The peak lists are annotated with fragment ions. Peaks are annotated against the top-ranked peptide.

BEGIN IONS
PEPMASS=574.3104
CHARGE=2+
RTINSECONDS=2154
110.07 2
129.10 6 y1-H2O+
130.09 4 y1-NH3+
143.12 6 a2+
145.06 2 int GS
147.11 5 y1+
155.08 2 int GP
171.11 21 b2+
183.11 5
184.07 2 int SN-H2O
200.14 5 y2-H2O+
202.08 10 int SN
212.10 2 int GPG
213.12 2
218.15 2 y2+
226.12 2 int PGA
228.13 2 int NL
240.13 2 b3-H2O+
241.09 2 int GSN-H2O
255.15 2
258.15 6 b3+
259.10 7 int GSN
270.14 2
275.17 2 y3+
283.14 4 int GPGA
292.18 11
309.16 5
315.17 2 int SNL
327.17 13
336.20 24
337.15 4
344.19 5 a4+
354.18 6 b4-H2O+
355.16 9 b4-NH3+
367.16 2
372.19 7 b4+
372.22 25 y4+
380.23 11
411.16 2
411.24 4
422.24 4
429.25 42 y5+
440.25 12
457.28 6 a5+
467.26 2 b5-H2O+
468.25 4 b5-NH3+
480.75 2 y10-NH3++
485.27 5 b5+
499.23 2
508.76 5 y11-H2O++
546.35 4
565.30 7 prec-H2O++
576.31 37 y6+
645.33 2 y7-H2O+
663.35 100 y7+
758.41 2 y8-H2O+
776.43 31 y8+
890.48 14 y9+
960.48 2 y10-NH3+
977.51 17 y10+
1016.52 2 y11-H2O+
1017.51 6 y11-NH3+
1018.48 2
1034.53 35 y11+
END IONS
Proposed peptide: LGSNLSFGPGAK
Certainty: secure, 99%
Not ruled out: -
Mass error: +2.5 ppm

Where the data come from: Sample source (organism): Homo sapiens. MS/MS fragmentation: HCD.